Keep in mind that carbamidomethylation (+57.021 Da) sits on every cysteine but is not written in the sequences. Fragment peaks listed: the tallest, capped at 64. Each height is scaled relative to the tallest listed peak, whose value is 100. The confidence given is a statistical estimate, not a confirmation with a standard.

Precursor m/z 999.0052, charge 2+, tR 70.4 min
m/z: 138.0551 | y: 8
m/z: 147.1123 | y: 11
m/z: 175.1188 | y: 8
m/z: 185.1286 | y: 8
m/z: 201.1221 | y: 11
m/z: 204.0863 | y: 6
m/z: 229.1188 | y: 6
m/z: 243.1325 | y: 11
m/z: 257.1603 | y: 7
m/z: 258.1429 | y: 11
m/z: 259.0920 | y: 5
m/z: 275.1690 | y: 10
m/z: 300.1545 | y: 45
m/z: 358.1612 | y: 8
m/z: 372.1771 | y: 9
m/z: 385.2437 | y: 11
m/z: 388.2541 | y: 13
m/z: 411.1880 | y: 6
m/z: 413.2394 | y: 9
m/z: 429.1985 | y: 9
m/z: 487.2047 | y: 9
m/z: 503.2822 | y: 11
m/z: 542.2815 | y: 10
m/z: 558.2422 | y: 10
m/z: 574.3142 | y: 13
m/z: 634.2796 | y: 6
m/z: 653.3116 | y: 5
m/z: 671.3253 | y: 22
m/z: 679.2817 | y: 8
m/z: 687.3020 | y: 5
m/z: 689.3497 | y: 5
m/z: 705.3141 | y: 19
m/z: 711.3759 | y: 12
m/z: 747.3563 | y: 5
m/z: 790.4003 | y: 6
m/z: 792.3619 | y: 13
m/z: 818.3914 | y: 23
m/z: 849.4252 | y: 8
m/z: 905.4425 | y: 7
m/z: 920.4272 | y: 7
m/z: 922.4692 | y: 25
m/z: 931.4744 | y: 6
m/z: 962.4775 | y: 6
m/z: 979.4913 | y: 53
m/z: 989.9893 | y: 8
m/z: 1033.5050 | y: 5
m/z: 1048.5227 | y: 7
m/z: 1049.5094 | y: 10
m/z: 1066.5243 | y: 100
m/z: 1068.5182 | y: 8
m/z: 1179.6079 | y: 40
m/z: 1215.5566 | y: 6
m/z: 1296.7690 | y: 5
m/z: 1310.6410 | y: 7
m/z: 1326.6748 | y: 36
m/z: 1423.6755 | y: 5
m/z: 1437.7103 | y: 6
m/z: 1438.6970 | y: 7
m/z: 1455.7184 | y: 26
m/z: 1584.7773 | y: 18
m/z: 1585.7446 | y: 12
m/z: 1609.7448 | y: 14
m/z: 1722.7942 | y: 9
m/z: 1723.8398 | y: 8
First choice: LADLEEFISGPNHADIQK - 99%
Formula: C88H137N23O30; Theoretical neutral mass: 1995.9902 Da; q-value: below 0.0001; From protein: Clathrin heavy chain (100114717, A0A7M7LK07)
Marked peaks: y10 (1066.5243) | y9 (979.4913) | b3 (300.1545) | y11 (1179.6079) | y12 (1326.6748) | y13 (1455.7184) | y8 (922.4692) | b7 (818.3914) | b6 (671.3253) | b15 (1609.7448) | y5 (574.3142) | y3 (388.2541) | y6 (711.3759) | y2-NH3 (258.1429) | y1 (147.1123) | int IS (201.1221) | y4 (503.2822) | int LE (243.1325) | a4 (385.2437) | b5 (542.2815) | y2 (275.1690) | b4 (413.2394) | int LEE (372.1771) | int ADLE (429.1985) | int DLEE (487.2047) | y15++ (849.4252) | prec-H2O++ (989.9893) | b2 (185.1286) | int DLE (358.1612) | y13-NH3 (1438.6970) | y8-NH3 (905.4425) | y2-H2O (257.1603) | y10-H2O (1048.5227) | int DL (229.1188) | a7 (790.4003) | b8 (931.4744) | y13-H2O (1437.7103) | b13 (1423.6755) | int EE (259.0920) | b6-H2O (653.3116)

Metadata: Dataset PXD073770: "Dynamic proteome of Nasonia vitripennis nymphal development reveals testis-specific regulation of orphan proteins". Sample from Nasonia vitripennis. Proteins were cut into peptides with trypsin. Spectrometer: Q Exactive HF.